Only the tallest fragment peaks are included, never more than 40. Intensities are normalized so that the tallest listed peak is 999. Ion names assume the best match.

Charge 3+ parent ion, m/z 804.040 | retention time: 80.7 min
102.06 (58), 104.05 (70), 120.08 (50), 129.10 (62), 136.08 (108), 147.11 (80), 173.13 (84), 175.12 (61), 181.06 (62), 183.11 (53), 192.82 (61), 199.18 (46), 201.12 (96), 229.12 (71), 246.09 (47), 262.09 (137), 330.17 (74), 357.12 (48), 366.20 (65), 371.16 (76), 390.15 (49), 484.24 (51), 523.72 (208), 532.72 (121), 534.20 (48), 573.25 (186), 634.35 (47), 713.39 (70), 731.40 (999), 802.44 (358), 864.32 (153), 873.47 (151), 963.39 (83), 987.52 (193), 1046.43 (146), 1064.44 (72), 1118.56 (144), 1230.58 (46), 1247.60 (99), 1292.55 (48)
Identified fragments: y1 +K at 147.11; y6 at 634.35; y7 +P at 731.40; y7²⁺ at 366.20; y8 +A at 802.44; y9 +A at 873.47; y10 +N at 987.52; y11 +M at 1118.56; y12 +E at 1247.60; b2 +NM[Oxidation] at 262.09; b3 +Q at 390.15; b5 +GS at 534.20; b9 at 864.32; b10 +V at 963.39; b11 +T at 1064.44; b13 +VE at 1292.55; y1-H2O at 129.10; y7-H2O at 713.39; y12-NH3 at 1230.58; b11-H2O at 1046.43; internal VT-CO at 173.13; internal VT-H2O at 183.11; internal VT at 201.12; internal EV at 229.12; internal MN at 246.09; internal EVT at 330.17; internal PGTD at 371.16; internal PGTDL at 484.24; immonium E at 102.06; immonium M at 104.05
Possible identities:
1. NM[Oxidation]QGSSGGEVTVEMNAAPGTDLTK, 99%
Mods: oxidation on M2; Molecular formula: C96H160N28O40S2; Protein match: Keratin, type I cytoskeletal 24 (KRT24, Q2M2I5); Position in protein: 289-312; Taxon: Homo sapiens; Measured neutral mass: 2409.098 Da

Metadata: Biological source: Homo sapiens. Sample details: material: saliva; clinical group: healthy; fraction: 7. Enzyme used for proteolysis: trypsin. Which fragmentation method? HCD.